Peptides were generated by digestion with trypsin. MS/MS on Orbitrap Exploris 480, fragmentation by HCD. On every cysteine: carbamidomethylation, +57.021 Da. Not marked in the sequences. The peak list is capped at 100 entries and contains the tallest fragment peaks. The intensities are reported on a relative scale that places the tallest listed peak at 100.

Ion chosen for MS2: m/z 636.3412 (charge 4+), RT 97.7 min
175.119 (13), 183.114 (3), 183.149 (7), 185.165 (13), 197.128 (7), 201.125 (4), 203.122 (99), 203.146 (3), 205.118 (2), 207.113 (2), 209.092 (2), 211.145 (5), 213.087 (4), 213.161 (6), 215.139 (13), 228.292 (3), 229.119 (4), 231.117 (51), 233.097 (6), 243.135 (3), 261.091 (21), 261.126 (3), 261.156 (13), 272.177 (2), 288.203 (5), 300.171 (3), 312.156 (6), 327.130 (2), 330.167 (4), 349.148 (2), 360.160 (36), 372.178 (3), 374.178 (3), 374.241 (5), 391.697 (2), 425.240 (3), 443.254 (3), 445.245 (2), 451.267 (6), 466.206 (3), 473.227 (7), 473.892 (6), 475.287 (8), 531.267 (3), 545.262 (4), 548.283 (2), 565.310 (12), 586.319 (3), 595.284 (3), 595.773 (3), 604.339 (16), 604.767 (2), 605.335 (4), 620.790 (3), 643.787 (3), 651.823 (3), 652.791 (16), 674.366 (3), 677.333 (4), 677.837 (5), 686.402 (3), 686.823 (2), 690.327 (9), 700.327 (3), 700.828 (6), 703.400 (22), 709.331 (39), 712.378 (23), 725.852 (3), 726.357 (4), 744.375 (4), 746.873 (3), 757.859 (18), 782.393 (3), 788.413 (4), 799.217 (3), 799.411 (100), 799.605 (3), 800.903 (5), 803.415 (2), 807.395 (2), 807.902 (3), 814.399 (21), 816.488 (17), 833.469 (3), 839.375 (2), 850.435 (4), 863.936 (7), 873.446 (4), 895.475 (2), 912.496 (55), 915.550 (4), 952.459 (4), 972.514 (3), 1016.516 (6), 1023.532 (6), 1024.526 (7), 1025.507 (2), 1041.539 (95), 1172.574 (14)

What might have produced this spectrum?
IPSGHEM[+15.9949]ALHVNDPLVIVETLNK (99%)

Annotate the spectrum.
183.15 a2 | 211.15 b2 | 261.16 y2 | 312.16 internal VET-H2O | 327.13 internal NDP | 330.17 internal VET | 374.24 y3 | 425.24 internal DPLV | 443.25 internal IVET | 466.21 internal HVND | 473.23 b13(3+) | 475.29 y4 | 545.26 b10(2+) | 586.32 y5-H2O | 651.82 b12(2+) | 700.33 b13-H2O(2+) | 703.40 y6 | 709.33 b13(2+) | 757.86 b14(2+) | 799.41 b22(3+) | 814.40 b15(2+) | 816.49 y7 | 839.38 b8 | 863.94 b16(2+) | 915.55 y8 | 952.46 b9
Probable second peptide in the scan: VMEISFNYLR, charge 2, m/z 636.33; its peaks: 175.12 y1 | 231.12 b2 | 288.20 y2 | 360.16 b3 | 451.27 y3 | 565.31 y4 | 712.38 y5 | 912.50 y7 | 1041.54 y8 | 1172.57 y9